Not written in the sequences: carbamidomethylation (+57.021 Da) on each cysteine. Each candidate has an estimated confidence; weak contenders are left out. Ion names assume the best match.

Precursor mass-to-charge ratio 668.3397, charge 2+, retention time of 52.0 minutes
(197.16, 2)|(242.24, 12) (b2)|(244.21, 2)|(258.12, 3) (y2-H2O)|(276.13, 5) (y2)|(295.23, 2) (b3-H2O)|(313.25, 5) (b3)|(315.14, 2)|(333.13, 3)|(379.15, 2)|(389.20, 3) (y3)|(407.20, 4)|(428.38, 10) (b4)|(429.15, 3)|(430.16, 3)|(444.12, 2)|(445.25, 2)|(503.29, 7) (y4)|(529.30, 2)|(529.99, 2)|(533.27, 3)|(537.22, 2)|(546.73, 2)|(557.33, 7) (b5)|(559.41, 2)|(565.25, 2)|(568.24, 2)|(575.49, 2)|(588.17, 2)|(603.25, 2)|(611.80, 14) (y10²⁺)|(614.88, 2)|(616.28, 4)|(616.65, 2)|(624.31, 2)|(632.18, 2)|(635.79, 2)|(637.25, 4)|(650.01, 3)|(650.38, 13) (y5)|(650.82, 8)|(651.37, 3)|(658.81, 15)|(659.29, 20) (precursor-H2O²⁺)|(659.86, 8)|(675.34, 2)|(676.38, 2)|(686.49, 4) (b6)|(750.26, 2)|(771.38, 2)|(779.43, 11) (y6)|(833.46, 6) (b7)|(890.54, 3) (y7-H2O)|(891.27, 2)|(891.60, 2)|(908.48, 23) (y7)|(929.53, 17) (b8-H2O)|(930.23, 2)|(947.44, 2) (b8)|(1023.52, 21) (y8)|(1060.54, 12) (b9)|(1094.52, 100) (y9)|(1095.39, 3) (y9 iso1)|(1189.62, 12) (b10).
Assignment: LKADEEFNIEK
Est. probability: 99%
Alternative assignments: none
Bond coverage: 10 of 10; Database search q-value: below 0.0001; Species: Prymnesium parvum; Observed mass: 1334.665 Da; Order not fixed by the main ion series: none

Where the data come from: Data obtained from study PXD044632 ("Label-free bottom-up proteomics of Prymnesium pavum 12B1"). The sample comes from Prymnesium parvum. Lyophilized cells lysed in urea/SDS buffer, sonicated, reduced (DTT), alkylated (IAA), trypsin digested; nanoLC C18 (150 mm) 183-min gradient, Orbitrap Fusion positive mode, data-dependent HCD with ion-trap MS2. Recorded for this sample: strain: 12B1; material: lyophilized cell pellet; extract: tryptic peptides (urea/SDS lysate). Peptides were generated by digestion with trypsin. Instrument: Orbitrap Fusion; fragmentation: CID. Fragment masses are of low resolution, good to about 0.5 m/z.